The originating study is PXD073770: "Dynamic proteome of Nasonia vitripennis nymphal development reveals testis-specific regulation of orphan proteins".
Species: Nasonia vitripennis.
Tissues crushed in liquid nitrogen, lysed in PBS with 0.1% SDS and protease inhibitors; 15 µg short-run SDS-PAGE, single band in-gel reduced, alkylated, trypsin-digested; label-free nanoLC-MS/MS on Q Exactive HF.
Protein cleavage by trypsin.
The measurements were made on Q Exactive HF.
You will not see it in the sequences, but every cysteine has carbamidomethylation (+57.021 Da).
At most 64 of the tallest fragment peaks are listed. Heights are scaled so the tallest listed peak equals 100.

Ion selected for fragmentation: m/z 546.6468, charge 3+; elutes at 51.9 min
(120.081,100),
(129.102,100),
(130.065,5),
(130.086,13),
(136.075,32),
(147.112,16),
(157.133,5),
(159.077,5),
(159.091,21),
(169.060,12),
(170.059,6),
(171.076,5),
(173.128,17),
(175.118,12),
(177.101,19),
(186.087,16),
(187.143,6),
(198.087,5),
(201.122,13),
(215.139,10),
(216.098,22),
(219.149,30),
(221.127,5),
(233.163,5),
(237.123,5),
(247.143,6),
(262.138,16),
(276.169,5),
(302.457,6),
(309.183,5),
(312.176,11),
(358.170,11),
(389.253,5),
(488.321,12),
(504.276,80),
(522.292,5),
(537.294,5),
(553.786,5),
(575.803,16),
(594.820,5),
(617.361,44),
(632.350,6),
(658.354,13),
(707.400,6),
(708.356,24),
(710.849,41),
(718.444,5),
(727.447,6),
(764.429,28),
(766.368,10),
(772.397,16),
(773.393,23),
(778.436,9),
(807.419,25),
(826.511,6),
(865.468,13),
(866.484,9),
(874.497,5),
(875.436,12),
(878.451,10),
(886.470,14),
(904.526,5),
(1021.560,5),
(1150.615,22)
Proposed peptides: {"VFKLPSTTFIGGKDK": "99%"}
Modified residues: none; Theoretical neutral mass: 1636.9188 Da; Error: -0.2 ppm; Matched intensity: 52%; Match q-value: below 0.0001; Neutral mass: 1636.919 Da; Order taken from the database: V1-F2, P5-T7, G11-K13
Ions assigned:
(120.081,100) = immonium F,
(129.102,100) = y1-H2O,
(130.065,5) = n/a,
(130.086,13) = y1-NH3,
(136.075,32) = n/a,
(147.112,16) = y1,
(157.133,5) = n/a,
(159.077,5) = n/a,
(159.091,21) = n/a,
(169.060,12) = n/a,
(170.059,6) = n/a,
(171.076,5) = n/a,
(173.128,17) = n/a,
(175.118,12) = n/a,
(177.101,19) = n/a,
(186.087,16) = n/a,
(187.143,6) = n/a,
(198.087,5) = n/a,
(201.122,13) = n/a,
(215.139,10) = n/a,
(216.098,22) = n/a,
(219.149,30) = a2,
(221.127,5) = n/a,
(233.163,5) = n/a,
(237.123,5) = n/a,
(247.143,6) = b2,
(262.138,16) = y2,
(276.169,5) = internal-FK,
(302.457,6) = n/a,
(309.183,5) = y6^2+,
(312.176,11) = n/a,
(358.170,11) = internal-GGKD,
(389.253,5) = internal-FKL,
(488.321,12) = b4,
(504.276,80) = y5,
(522.292,5) = n/a,
(537.294,5) = n/a,
(553.786,5) = n/a,
(575.803,16) = y11^2+,
(594.820,5) = n/a,
(617.361,44) = y6,
(632.350,6) = y12^2+,
(658.354,13) = n/a,
(707.400,6) = n/a,
(708.356,24) = n/a,
(710.849,41) = n/a,
(718.444,5) = n/a,
(727.447,6) = n/a,
(764.429,28) = y7,
(766.368,10) = n/a,
(772.397,16) = n/a,
(773.393,23) = n/a,
(778.436,9) = n/a,
(807.419,25) = n/a,
(826.511,6) = n/a,
(865.468,13) = y8,
(866.484,9) = n/a,
(874.497,5) = b8,
(875.436,12) = n/a,
(878.451,10) = n/a,
(886.470,14) = n/a,
(904.526,5) = n/a,
(1021.560,5) = b9,
(1150.615,22) = y11